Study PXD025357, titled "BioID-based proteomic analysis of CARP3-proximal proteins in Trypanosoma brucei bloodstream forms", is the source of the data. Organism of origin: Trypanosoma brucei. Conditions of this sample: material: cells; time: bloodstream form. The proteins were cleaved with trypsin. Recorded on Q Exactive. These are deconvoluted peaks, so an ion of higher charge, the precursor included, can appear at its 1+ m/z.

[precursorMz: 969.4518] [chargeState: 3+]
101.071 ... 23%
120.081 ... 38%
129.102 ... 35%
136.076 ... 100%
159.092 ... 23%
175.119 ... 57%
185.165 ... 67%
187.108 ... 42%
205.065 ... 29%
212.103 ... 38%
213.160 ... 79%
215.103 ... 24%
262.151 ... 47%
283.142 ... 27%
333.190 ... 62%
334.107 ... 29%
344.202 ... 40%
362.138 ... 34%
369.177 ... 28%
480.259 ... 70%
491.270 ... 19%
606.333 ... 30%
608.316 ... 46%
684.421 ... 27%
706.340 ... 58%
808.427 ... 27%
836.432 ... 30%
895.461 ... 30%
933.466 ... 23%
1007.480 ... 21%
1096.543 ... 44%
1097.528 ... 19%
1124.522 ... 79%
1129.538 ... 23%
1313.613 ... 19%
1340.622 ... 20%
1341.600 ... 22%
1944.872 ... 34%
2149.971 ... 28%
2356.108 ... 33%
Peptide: VLMFVC[+57.0215]VNPASYNAS[+27.9949]ESNSSLQFASR
Conf.: leaning
Runners-up: VLMFVC[+57.0215]VNPASYNASES[+27.9949]NSSLQFASR, doubtful
Positional isomers that this scan does not fully resolve.
Precursor neutral mass: 2905.334 Da
Peaks accounted for, taking the likeliest candidate:
- 101.07: immonium Q
- 120.08: immonium F
- 136.08: immonium Y
- 175.12: y1
- 185.17: a2
- 212.10: int(NP)
- 213.16: b2
- 262.15: y2
- 283.14: int(NPA)
- 333.19: y3
- 344.20: b3
- 480.26: y4
- 491.27: b4
- 608.32: y5
- 808.43: y7
- 895.46: y8
- 1096.54: y10
- 1340.62: y12